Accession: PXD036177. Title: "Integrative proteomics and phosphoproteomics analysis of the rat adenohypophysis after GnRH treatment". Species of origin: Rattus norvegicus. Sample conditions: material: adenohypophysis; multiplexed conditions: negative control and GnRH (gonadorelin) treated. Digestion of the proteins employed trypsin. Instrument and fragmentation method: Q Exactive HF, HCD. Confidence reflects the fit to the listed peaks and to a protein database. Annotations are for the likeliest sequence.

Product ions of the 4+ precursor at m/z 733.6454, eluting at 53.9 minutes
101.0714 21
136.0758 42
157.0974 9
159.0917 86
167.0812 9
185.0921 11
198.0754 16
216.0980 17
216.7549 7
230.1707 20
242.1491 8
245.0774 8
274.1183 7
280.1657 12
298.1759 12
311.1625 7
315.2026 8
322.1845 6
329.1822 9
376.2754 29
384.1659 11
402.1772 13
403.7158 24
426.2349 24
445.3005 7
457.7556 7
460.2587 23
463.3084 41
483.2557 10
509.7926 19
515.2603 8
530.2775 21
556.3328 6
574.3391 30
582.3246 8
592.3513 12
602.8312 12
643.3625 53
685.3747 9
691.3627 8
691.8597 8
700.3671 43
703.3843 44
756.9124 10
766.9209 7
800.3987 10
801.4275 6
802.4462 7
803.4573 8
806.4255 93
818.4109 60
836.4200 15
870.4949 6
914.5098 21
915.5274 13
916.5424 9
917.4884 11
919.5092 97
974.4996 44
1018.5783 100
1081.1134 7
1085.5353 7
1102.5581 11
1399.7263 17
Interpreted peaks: no ion series assigned
Top candidate: unknown
Precursor neutral mass: 2930.552 Da